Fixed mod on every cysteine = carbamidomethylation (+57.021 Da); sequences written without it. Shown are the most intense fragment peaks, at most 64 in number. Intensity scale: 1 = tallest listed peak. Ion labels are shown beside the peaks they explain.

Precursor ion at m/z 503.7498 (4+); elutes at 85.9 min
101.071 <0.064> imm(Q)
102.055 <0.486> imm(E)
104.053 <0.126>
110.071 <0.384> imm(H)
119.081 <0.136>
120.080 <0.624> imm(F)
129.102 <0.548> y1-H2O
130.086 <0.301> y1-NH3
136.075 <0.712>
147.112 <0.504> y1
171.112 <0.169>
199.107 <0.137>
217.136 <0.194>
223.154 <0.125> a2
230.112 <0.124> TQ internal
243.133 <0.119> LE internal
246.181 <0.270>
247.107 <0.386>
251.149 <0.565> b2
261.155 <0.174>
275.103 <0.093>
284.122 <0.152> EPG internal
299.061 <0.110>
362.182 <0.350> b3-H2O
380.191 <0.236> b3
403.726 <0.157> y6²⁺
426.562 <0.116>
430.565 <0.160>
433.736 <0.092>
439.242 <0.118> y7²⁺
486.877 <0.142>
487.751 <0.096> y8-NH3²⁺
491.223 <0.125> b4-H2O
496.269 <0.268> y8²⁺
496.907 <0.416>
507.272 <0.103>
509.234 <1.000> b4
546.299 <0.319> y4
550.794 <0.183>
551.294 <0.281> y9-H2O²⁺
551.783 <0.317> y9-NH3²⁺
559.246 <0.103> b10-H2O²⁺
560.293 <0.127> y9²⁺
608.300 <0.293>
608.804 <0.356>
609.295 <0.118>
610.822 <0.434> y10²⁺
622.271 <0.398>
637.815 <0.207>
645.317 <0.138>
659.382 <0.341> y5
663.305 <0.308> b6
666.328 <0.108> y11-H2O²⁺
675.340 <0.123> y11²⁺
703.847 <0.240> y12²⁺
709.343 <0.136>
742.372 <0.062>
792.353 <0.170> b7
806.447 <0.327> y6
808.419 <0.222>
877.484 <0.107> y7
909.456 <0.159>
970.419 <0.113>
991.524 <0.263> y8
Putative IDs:
1. HLEEPGETQNAFLNERK (prob. 99%)
Modified residues: none
Elemental formula: C86H134N26O30
Theoretical neutral mass: 2010.9759 Da
Precursor error: -2.9 ppm
Bonds covered: 13 of 16

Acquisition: The sample was taken from Homo sapiens. Sample conditions: material: colorectal tissue, microdissected cells (FFPE); clinical group: normal mucosa. Protease used: trypsin. These are HCD spectra.